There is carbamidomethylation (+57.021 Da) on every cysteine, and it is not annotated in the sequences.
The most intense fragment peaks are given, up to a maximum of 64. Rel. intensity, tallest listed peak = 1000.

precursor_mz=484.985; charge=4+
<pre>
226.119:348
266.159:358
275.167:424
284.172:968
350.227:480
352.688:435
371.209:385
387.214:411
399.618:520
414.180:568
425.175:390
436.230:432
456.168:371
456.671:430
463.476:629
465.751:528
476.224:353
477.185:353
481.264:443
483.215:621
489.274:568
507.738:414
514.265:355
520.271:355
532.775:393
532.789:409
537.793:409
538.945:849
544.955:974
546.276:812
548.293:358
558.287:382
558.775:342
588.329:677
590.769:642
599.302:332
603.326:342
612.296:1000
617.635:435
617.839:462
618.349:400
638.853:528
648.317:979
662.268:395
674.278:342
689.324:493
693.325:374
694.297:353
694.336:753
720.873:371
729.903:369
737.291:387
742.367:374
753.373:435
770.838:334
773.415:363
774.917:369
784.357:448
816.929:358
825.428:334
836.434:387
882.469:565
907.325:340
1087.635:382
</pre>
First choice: SCGSSSHENRPLDLLHK (very likely)
Mods: only the fixed ones; Elemental formula: C79H129N27O28S; Share of listed intensity explained: 15%; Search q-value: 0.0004; Source protein: E3 ubiquitin-protein ligase HUWE1 (HUWE1, Q7Z6Z7); Taxon: Homo sapiens; Precursor neutral mass: 1935.911 Da; Order taken from the database: S1-G3, S6-H7, E8-L14, H16-K17
Peaks accounted for:
284.172	y2
544.955	y14+++
617.839	y10++
729.903	y12++
770.838	b14++
773.415	y13++
816.929	y14++
836.434	y15-H2O++
1087.635	y9-H2O

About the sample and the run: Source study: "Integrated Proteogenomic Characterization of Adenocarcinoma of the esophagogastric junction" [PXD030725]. Sample organism: Homo sapiens. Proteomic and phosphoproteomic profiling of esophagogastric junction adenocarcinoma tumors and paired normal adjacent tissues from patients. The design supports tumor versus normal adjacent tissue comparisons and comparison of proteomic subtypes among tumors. The sample: material: esophagogastric junction tissue. Protease: trypsin. Measured on autoflex.